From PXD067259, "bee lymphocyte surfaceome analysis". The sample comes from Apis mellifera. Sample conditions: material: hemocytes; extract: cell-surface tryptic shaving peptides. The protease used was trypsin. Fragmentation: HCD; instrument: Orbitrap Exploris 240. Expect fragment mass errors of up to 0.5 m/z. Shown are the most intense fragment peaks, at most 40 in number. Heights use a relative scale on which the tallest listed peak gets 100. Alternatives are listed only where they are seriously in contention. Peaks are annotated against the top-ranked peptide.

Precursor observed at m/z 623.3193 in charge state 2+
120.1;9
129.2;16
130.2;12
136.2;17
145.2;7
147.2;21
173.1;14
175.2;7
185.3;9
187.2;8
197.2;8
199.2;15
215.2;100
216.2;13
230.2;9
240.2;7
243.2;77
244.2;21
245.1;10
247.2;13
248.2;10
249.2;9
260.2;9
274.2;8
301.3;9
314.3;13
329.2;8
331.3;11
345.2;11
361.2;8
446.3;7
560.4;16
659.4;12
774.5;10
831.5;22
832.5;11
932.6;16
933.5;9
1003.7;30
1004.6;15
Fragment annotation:
ion	m/z
y_1	147.2
y_2	260.2
y_3	331.3
y_4	446.3
y_5	560.4
y_6	659.4
y_7	774.5
y_8	831.5
y_9	932.6
y_10	1003.7
b_2	243.2
b_3	314.3
y_1-H2O	129.2
a_2	215.2
y_8 iso1	832.5
y_9 iso1	933.5
y_10 iso1	1004.6
Proposed peptide: LEATGDVNDAIK (0.99)
Mods: none; Elemental formula: C52H88N14O21; Theoretical neutral mass: 1244.6248 Da; Intensity explained: 62%; Backbone bonds with an ion: 10 of 11; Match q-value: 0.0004; Species: Apis mellifera; Observed mass: 1244.624 Da; Specificity: one end was not made by the enzyme; Order not fixed by the main ion series: L1-E2